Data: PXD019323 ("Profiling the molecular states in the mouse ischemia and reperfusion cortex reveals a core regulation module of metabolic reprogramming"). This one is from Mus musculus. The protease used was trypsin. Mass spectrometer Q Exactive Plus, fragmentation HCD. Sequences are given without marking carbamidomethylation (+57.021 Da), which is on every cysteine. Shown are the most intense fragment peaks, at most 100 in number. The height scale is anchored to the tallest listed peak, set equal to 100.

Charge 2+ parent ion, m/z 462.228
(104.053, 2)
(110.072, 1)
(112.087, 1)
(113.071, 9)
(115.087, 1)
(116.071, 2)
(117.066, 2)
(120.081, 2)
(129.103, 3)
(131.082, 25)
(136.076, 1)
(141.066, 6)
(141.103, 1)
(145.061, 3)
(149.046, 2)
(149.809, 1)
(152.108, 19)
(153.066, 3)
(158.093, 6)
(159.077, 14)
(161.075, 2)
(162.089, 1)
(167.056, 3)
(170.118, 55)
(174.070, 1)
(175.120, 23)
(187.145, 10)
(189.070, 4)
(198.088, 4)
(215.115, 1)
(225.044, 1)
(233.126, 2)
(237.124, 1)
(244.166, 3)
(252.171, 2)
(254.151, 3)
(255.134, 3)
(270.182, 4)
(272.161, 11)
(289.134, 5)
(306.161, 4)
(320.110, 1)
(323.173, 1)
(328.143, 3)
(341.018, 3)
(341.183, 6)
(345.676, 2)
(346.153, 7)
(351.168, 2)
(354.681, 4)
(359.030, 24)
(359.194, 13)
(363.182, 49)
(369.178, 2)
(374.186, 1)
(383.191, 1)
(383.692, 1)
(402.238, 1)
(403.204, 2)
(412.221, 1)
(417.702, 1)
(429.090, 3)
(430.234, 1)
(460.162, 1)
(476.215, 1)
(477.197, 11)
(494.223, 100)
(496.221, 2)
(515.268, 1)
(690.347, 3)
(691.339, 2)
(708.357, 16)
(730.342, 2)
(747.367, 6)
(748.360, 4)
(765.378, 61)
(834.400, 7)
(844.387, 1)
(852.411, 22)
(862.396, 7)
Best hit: ASGK(+86.04)MGMR [strong, 90%]
Formula: C36H66N12O12S2
Calculated monoisotopic mass: 922.4365 Da
Intensity explained: 67%
Cleavages seen: 7 of 7
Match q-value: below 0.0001
Taxon: Mus musculus
Order taken from the database: none
Fragment ions: {"y(1)": 175.120, "y(2)": 306.161, "y(3)": 363.182, "y(4)": 494.223, "y(5)": 708.357, "y(5)++": 354.681, "y(6)": 765.378, "y(6)++": 383.191, "y(7)": 852.411, "b(2)": 159.077, "b(4)": 430.234, "y(1)-NH3": 158.093, "y(2)-NH3": 289.134, "y(3)-NH3": 346.153, "y(4)-H2O": 476.215, "y(4)-NH3": 477.197, "y(7)-H2O": 834.400, "y(7)-H2O++": 417.702, "b(2)-H2O": 141.066, "b(3)-H2O": 198.088, "b(4)-H2O": 412.221, "a(2)": 131.082, "a(4)": 402.238, "int SG-CO": 117.066, "int SG": 145.061, "int MG-CO": 161.075, "int MG": 189.070, "int GK(+86.04)-CO": 244.166, "int GK(+86.04)": 272.161, "int MGM": 320.110, "int SGK(+86.04)-H2O": 341.183, "int SGK(+86.04)": 359.194, "int GK(+86.04)M": 403.204, "imm(M)": 104.053, "imm(R-NH3)": 112.087}